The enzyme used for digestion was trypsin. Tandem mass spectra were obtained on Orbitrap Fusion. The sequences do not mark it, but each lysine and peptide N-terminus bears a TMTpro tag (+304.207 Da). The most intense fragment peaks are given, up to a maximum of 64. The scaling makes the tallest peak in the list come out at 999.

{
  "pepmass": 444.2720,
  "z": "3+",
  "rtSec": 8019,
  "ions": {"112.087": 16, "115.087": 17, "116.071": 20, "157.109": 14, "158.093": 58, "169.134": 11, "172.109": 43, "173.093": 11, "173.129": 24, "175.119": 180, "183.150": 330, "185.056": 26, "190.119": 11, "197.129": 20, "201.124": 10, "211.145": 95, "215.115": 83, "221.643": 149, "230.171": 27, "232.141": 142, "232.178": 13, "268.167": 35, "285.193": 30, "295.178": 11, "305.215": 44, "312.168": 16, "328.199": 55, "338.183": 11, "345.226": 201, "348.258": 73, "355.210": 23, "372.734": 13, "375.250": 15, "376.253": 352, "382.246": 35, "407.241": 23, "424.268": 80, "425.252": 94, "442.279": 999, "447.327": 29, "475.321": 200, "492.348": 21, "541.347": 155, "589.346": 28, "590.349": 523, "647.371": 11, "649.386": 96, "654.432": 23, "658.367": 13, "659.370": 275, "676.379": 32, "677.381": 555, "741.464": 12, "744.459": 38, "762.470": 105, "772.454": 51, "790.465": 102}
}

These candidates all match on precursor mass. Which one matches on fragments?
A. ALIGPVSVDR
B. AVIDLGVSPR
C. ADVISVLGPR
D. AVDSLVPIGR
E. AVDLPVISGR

D fits best.

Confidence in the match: secure, 99%
Peaks accounted for:
* 175.12 = y1
* 232.14 = y2
* 345.23 = y3
* 442.28 = y4
* 221.64 = y4++
* 541.35 = y5
* 654.43 = y6
* 741.46 = y7
* 376.25 = b1
* 475.32 = b2
* 590.35 = b3
* 677.38 = b4
* 790.47 = b5
* 157.11 = y1-H2O
* 158.09 = y1-NH3
* 215.12 = y2-NH3
* 328.20 = y3-NH3
* 424.27 = y4-H2O
* 425.25 = y4-NH3
* 659.37 = b4-H2O
* 772.45 = b5-H2O
* 348.26 = a1
* 447.33 = a2
* 649.39 = a4
* 762.47 = a5
* 169.13 = int VP-CO
* 173.13 = int SL-CO
* 183.15 = int PI-CO
* 197.13 = int VP
* 201.12 = int SL
* 211.15 = int PI
* 268.17 = int PIG
* 112.09 = Imm-R-NH3
* 305.22 = whole tag